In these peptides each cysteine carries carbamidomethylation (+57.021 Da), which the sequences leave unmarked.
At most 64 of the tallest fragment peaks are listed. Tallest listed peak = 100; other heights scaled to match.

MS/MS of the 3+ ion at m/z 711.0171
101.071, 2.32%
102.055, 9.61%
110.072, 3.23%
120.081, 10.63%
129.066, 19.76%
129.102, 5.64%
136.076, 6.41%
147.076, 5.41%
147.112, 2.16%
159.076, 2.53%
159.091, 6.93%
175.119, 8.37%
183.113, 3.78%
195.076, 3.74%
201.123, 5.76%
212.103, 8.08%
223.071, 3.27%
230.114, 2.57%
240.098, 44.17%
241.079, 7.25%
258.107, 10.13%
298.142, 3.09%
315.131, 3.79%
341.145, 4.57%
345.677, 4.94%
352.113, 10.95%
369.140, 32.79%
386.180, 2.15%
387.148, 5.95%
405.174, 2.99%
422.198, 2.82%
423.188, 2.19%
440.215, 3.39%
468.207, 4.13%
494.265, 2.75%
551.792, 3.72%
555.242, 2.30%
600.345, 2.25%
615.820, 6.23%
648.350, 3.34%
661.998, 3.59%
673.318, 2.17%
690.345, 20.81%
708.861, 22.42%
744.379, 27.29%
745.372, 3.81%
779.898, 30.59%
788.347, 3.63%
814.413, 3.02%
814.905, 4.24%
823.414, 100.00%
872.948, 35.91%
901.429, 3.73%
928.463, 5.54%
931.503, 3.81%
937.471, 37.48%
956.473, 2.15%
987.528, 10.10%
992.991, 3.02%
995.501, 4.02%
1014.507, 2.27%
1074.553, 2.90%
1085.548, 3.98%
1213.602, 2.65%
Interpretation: EQEVSAAWQALLDACAGRR (secure)
Cleavages seen: 10 of 18 | Species: Mus musculus
Matched peaks:
imm Q	101.071
a1	102.055
internal AG	129.066
internal SA	159.076
imm W	159.091
y1	175.119
a2	230.114
b2-H2O	240.098
b2-NH3	241.079
b2	258.107
y6^2	345.677
b3-H2O	369.140
internal AWQ	386.180
b3	387.148
b4-H2O	468.207
y10^2	551.792
b5-H2O	555.242
y11^2	615.820
y6-NH3	673.318
y6	690.345
y12^2	708.861
y13^2	744.379
y14^2	779.898
y7-NH3	788.347
y15-H2O^2	814.413
y15-NH3^2	814.905
y15^2	823.414
y16^2	872.948
y8-NH3	901.429
y17-H2O^2	928.463
y17^2	937.471
y18-NH3^2	992.991
y9-NH3	1014.507
y10-NH3	1085.548

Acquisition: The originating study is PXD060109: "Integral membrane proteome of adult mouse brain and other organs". The biological source of the sample is Mus musculus. Experimental condition: genotype: wild type; material: spleen; extract: integral membrane fraction (carbonate-extracted); time: adult. The proteins underwent trypsin digestion.